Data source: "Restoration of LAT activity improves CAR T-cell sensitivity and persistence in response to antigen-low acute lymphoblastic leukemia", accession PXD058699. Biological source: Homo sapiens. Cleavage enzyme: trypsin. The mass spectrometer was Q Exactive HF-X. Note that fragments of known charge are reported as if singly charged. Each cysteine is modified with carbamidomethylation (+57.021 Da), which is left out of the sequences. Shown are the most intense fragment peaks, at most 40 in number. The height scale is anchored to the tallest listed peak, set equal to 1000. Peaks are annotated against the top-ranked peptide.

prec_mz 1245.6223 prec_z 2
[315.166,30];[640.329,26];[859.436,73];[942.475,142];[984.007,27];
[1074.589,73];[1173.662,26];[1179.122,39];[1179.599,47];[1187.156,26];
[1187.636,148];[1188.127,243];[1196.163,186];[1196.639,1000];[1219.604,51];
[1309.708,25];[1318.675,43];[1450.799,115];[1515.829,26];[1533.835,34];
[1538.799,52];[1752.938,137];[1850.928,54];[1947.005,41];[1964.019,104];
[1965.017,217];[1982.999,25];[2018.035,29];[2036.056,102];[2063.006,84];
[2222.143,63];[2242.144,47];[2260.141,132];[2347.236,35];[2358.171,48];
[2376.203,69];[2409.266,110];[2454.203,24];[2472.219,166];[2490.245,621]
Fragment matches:
1196.639 → parent-98(2+)
2490.245 → parent
1965.017 → y16-98
942.475 → y7-98
1752.938 → y14-98
1450.799 → b14
2036.056 → y17-98
2063.006 → y16
1074.589 → y8-98
859.436 → y6
2222.143 → y19-98
1850.928 → y14
1538.799 → y12-98
1219.604 → b12
2242.144 → b20-98
1318.675 → b13
1533.835 → b15-98
315.166 → int GSVA
640.329 → b7
1173.662 → y9-98
Suggested sequence: IGSVAPDTINNHVK(+4)T(ph)CR(+6)EEQK(+4)
Estimated confidence: 99%
Chemical formula: C93[13C]6H159[2H]8N32O38PS | Error: +0.8 ppm | Protein: Nuclear receptor-binding protein (NRBP1, Q9UHY1) | Protein positions: 218-238 | Protein's organism: Homo sapiens | Measured neutral mass: 2489.230 Da | Residues the ladder does not order: I1-A5, P6-D7, T8-H12, C16-K21